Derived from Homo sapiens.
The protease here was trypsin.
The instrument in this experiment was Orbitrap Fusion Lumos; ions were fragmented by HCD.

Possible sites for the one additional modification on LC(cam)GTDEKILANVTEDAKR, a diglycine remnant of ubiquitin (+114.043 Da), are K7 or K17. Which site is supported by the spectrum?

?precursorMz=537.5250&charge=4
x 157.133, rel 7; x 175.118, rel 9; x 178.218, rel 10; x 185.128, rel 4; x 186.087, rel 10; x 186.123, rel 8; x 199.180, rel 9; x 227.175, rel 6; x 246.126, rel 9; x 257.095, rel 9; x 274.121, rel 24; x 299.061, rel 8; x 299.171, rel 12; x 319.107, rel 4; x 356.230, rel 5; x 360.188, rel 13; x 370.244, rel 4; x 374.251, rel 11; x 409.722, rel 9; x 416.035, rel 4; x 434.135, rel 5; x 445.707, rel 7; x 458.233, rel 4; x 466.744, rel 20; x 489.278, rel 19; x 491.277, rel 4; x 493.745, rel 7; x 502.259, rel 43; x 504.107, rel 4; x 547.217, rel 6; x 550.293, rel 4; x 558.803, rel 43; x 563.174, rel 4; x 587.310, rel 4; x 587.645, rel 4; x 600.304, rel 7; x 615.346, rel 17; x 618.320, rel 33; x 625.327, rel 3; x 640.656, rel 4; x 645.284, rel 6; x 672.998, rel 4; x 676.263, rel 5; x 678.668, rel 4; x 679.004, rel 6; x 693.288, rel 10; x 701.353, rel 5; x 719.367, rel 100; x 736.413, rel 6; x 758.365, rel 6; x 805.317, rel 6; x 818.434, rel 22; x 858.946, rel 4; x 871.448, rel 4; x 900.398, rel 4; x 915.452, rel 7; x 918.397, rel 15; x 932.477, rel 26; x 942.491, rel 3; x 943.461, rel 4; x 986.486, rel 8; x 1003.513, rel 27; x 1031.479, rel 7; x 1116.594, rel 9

What is seen for y9 2+ at 502.259, y10 2+ at 558.803 and y6 at 719.367 fits K7 and does not fit K17. The modification is located at K7, i.e. LC(cam)GTDEK(gg)ILANVTEDAKR.

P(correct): 99%
Peak identities: {"y6": 719.367, "y10 2+": 558.803, "y9 2+": 502.259, "y5": 618.320, "y9": 1003.513, "y8": 932.477, "b2": 274.121, "y7": 818.434, "y8 2+": 466.744, "y4": 489.278, "y11 2+": 615.346, "b7": 918.397, "y6 2+": 360.188, "LAN internal": 299.171, "y3": 374.251, "AN internal": 186.087, "a2": 246.126, "y10": 1116.594, "IL-CO internal": 199.180, "y1": 175.118, "y7 2+": 409.722, "y9-NH3": 986.486, "y9-NH3 2+": 493.745, "y8-NH3": 915.452, "LA-CO internal": 157.133, "y5-H2O": 600.304, "b8": 1031.479, "b5": 547.217, "IL internal": 227.175, "y12 2+": 736.413, "y17 3+ 13C": 679.004, "C(cam)GTD internal": 434.135, "y6-H2O": 701.353, "b6": 676.263, "K(gg)I internal": 356.230, "y10-NH3 2+": 550.293, "LA internal": 185.128, "y17 3+": 678.668, "y8-NH3 2+": 458.233, "C(cam)GT internal": 319.107, "y12 3+": 491.277, "y16 3+": 625.327}